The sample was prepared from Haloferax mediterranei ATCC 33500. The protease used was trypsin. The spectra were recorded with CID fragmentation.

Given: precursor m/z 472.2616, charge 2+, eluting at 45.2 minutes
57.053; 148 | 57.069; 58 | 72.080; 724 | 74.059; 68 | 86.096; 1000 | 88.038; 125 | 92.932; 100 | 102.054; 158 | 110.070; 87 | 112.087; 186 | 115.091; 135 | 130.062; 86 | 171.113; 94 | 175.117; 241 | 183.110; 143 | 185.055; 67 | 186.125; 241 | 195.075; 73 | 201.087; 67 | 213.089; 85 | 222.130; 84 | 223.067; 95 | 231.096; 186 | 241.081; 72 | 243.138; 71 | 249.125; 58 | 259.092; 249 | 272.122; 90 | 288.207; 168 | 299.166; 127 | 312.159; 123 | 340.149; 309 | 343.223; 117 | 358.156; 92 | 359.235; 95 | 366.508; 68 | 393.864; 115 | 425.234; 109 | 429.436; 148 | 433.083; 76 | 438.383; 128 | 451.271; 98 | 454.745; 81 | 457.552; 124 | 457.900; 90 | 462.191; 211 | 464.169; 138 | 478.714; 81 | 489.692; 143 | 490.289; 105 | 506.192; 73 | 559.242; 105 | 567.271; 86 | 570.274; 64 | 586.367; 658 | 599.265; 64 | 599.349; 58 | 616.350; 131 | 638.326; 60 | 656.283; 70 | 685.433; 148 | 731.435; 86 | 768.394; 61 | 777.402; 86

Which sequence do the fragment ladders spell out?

Precursor neutral mass is 942.509 Da (m/z 472.2616, charge state 2+).

Series: y; read from: C-terminus; start: water plus a proton (19.018):
y1 175.117: +156.099 = R
y2 288.207: +113.090 = L/I
y3 359.235: +71.028 = A
y5 586.367: +227.132 = a gap, perhaps A + R, or L/I + N, or Q + V
y6 685.433: +99.066 = V
From the last y ion up to MH+: 258.08 = maybe E + E

b ladder, starting at 1.007 for a proton, read from the N-terminus:
b2 259.092: +258.085 = maybe E + E
b3 358.156: +99.064 = V

These steps get as far as [258.085 Da]V[227.132 Da]ALR, leaving the gaps open. Mass does not tell L from I, so L stands for either.

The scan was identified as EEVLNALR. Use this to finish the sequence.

EE accounts for the 258.085 gap (calc. 258.085).
LN accounts for the 227.132 gap (calc. 227.127).
The whole peptide comes to 942.513 Da, against 942.509 measured.

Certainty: high
What each peak is: 72.08 -> immonium V; 86.10 -> immonium L/I; 102.05 -> a1; 112.09 -> immonium R-NH3; 175.12 -> y1; 231.10 -> a2; 241.08 -> b2-H2O; 259.09 -> b2; 288.21 -> y2; 340.15 -> b3-H2O; 343.22 -> y6 2+; 358.16 -> b3; 359.24 -> y3; 567.27 -> b5-H2O; 586.37 -> y5; 638.33 -> b6-H2O; 685.43 -> y6